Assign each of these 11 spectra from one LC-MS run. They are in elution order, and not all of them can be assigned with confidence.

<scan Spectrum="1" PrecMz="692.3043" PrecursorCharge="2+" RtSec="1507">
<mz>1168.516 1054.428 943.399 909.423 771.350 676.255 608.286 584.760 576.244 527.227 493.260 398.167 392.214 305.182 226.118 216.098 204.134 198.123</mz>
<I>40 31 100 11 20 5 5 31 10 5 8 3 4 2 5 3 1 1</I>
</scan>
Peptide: TNPQGDYDTSTGK
Est. probability: 99%
Alternatives: -
Fragment assignments: 198.123 is internal PQ-CO; 204.134 is y2; 216.098 is b2; 226.118 is internal PQ; 305.182 is y3; 392.214 is y4; 398.167 is internal PQGD; 493.260 is y5; 527.227 is y10-H2O++; 576.244 is y11-NH3++; 584.760 is y11++; 608.286 is y6; 676.255 is internal PQGDYD; 771.350 is y7; 943.399 is y9; 1054.428 is y10-NH3; 1168.516 is y11

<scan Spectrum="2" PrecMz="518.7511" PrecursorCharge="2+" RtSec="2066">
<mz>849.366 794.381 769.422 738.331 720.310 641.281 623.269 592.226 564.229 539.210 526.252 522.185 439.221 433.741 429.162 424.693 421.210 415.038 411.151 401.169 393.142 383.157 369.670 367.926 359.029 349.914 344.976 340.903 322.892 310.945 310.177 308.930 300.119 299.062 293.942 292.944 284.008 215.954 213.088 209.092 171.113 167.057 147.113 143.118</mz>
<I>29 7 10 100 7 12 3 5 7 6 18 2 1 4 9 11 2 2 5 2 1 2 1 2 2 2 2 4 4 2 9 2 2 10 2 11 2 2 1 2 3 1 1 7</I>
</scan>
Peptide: GLQPDSEYK
Est. probability: 99%
Alternatives: -
Fragment assignments: 143.118 is a2; 147.113 is y1; 171.113 is b2; 213.088 is internal PD; 300.119 is internal PDS; 310.177 is y2; 369.670 is y6++; 421.210 is y3-H2O; 424.693 is y7-H2O++; 429.162 is internal PDSE; 439.221 is y3; 526.252 is y4; 592.226 is internal PDSEY; 623.269 is y5-H2O; 641.281 is y5; 738.331 is y6; 849.366 is y7-NH3

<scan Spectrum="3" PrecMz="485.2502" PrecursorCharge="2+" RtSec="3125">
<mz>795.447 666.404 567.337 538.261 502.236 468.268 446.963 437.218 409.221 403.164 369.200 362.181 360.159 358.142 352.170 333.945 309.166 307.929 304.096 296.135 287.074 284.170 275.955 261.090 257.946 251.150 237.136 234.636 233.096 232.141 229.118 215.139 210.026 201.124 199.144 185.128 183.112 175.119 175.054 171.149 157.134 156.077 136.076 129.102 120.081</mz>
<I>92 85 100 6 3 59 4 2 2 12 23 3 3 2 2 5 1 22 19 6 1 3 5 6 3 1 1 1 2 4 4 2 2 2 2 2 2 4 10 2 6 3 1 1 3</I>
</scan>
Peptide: (+43.01)-MEVVVHGR
Est. probability: 90%
Alternatives: -
Fragment assignments: 171.149 is internal VV-CO; 175.054 is b1; 175.119 is y1; 199.144 is internal VV; 201.124 is internal EV-CO; 229.118 is internal EV; 232.141 is y2; 234.636 is y4++; 237.136 is internal VH; 284.170 is y5++; 304.096 is b2; 352.170 is y3-NH3; 369.200 is y3; 403.164 is b3; 468.268 is y4; 502.236 is b4; 567.337 is y5; 666.404 is y6; 795.447 is y7

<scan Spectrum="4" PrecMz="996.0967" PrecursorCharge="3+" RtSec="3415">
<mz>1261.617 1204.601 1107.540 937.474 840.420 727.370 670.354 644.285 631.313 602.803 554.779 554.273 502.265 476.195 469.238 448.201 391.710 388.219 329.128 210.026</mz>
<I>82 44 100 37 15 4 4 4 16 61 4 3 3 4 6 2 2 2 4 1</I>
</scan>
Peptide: C(+57.02)PAFPNSC(+57.02)TC(+57.02)TQDSVGPP(+15.99)GPP(+15.99)GPAGGP(+15.99)GAK
Est. probability: 40%
Alternatives: -
Fragment assignments: 329.128 is b3; 388.219 is y4; 448.201 is a4; 469.238 is y11++; 476.195 is b4; 502.265 is y6; 554.273 is y13++; 602.803 is y14++; 631.313 is y15++; 670.354 is y8; 727.370 is y9; 840.420 is y10; 937.474 is y11; 1107.540 is y13; 1204.601 is y14; 1261.617 is y15

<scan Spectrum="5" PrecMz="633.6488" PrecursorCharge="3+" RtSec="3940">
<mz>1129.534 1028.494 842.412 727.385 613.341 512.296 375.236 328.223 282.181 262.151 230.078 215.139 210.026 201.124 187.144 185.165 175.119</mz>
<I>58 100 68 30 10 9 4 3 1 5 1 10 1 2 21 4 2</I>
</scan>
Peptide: TILVDNNTWN(+0.98)NTHISR
Est. probability: 95%
Alternatives: -
Fragment assignments: 175.119 is y1; 187.144 is a2; 201.124 is internal IS; 215.139 is b2; 230.078 is internal DN; 262.151 is y2; 328.223 is b3; 375.236 is y3; 512.296 is y4; 613.341 is y5; 727.385 is y6; 842.412 is y7; 1028.494 is y8; 1129.534 is y9

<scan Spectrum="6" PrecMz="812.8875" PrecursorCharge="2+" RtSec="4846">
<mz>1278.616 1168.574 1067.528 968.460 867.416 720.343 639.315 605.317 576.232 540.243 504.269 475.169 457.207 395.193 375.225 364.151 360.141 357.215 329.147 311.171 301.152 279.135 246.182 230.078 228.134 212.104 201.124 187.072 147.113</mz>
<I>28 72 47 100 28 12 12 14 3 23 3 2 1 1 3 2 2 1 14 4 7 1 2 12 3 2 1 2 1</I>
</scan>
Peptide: (+43.01)-GEVQTVTFDTEEVK
Est. probability: 85%
Alternatives: -
Fragment assignments: 147.113 is y1; 201.124 is internal TV; 228.134 is internal VQ; 230.078 is b2; 246.182 is y2; 301.152 is a3; 329.147 is b3; 357.215 is y3-H2O; 360.141 is internal TEE; 364.151 is internal TFD; 375.225 is y3; 457.207 is b4; 475.169 is internal DTEE; 504.269 is y4; 540.243 is b5-H2O; 605.317 is y5; 639.315 is b6-H2O; 720.343 is y6; 867.416 is y7; 968.460 is y8; 1067.528 is y9; 1168.574 is y10; 1278.616 is y11-H2O

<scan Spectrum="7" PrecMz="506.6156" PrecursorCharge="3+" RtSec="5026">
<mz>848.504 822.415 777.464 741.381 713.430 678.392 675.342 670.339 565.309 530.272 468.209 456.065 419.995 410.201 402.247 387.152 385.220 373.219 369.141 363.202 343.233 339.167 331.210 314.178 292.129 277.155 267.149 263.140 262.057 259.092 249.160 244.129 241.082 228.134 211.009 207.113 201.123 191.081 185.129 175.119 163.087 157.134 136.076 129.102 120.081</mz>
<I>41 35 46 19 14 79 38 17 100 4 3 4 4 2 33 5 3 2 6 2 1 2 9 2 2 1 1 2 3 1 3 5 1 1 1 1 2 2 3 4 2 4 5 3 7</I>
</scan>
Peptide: AIEEQVAVIYAGVR
Est. probability: 99%
Alternatives: -
Fragment assignments: 136.076 is immonium Y; 157.134 is a2; 175.119 is y1; 185.129 is b2; 228.134 is internal QV; 241.082 is internal EE-H2O; 249.160 is internal IY-CO; 259.092 is internal EE; 277.155 is internal IY; 292.129 is internal YAG; 331.210 is y3; 369.141 is internal EEQ-H2O; 385.220 is y4-NH3; 387.152 is internal EEQ; 402.247 is y4; 565.309 is y5; 670.339 is b6; 678.392 is y6; 741.381 is b7; 777.464 is y7; 848.504 is y8

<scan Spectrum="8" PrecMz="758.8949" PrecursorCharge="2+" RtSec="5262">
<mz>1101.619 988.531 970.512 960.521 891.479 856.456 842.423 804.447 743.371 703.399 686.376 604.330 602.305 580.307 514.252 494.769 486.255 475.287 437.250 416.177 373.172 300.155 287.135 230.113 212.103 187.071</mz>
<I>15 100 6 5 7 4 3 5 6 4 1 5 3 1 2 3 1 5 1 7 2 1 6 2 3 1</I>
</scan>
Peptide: (+43.01)-SVGELPSTVESLQK
Est. probability: 90%
Alternatives: -
Fragment assignments: 187.071 is internal GE; 212.103 is b2-H2O; 230.113 is b2; 287.135 is b3; 300.155 is internal GEL; 416.177 is b4; 475.287 is y4; 486.255 is y9-NH3++; 494.769 is y9++; 514.252 is internal PSTVE; 604.330 is y5; 686.376 is y6-NH3; 703.399 is y6; 804.447 is y7; 891.479 is y8; 970.512 is y9-H2O; 988.531 is y9; 1101.619 is y10

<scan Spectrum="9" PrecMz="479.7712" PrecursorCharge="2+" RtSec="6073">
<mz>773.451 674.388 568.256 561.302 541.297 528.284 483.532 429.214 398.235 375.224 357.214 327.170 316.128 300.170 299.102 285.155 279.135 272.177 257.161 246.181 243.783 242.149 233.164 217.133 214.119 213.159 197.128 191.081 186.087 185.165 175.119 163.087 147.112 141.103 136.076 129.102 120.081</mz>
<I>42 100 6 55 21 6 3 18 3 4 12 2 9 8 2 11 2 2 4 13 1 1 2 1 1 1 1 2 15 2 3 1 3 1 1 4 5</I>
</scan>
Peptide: (+43.01)-AAVLWEVK
Est. probability: 80%
Alternatives: -
Fragment assignments: 129.102 is y1-H2O; 147.112 is y1; 185.165 is internal VL-CO; 186.087 is b2; 213.159 is internal VL; 246.181 is y2; 257.161 is a3; 272.177 is internal LW-CO; 285.155 is b3; 300.170 is internal LW; 316.128 is internal WE; 357.214 is y3-H2O; 375.224 is y3; 398.235 is b4; 429.214 is internal LWE; 528.284 is internal VLWE; 561.302 is y4; 674.388 is y5; 773.451 is y6

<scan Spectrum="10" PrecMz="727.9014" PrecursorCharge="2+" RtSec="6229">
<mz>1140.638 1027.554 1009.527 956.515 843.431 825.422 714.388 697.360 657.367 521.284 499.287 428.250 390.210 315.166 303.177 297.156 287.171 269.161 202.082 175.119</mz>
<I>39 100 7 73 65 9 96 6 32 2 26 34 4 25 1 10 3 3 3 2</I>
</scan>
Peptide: (+43.01)-GTLLALEGPGLSQR
Est. probability: 85%
Alternatives: -
Fragment assignments: 175.119 is y1; 202.082 is b2; 287.171 is a3; 297.156 is b3-H2O; 303.177 is y2; 315.166 is b3; 390.210 is y3; 428.250 is b4; 499.287 is b5; 657.367 is y6; 697.360 is y7-NH3; 714.388 is y7; 825.422 is y8-H2O; 843.431 is y8; 956.515 is y9; 1027.554 is y10; 1140.638 is y11

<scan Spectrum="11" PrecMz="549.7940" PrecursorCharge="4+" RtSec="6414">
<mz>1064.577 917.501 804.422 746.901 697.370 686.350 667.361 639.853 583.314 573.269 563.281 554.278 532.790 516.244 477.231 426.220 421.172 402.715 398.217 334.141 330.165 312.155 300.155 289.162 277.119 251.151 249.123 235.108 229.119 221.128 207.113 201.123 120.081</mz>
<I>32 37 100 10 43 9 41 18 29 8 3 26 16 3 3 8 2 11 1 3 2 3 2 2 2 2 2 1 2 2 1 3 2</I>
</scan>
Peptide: LGSFEGLVN(+0.98)LTFIHLQHNR
Est. probability: 90%
Alternatives: -
Fragment assignments: 120.081 is immonium F; 201.123 is internal N(+0.98)L-CO; 207.113 is internal SF-CO; 221.128 is internal TF-CO; 229.119 is internal N(+0.98)L; 235.108 is internal SF; 249.123 is internal TF; 251.151 is internal IH; 277.119 is internal FE; 289.162 is y2; 300.155 is internal EGL; 312.155 is internal N(+0.98)LT-H2O; 330.165 is internal N(+0.98)LT; 334.141 is internal FEG; 398.217 is internal FIH; 402.715 is y6++; 421.172 is internal GSFE; 426.220 is y3; 477.231 is internal N(+0.98)LTF; 516.244 is b5-H2O; 532.790 is y8++; 554.278 is y4; 573.269 is b6-H2O; 583.314 is y9++; 639.853 is y10++; 667.361 is y5; 686.350 is b7-H2O; 697.370 is y11++; 746.901 is y12++; 804.422 is y6; 917.501 is y7; 1064.577 is y8

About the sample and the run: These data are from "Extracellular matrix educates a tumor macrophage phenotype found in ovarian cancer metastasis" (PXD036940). The material is from Homo sapiens. The study asks whether the tumor extracellular matrix directly educates tumor-associated macrophage phenotypes in ovarian cancer omental metastasis. Patient metastatic tissues were decellularized, and their ECM composition was profiled by ECM-focused proteomics; these profiles were grouped into ECM composition groups and related to disease score and immune cell counts. Monocytes were then cultured on the decellularized tissues. Decellularized tissue sections; ECM enriched, solubilized in 8 M urea, reduced, alkylated, Lys-C and trypsin digested; label-free nanoUPLC-MS/MS (Orbitrap), Mascot search. The protease used was trypsin. Acquisition instrument: Q Exactive.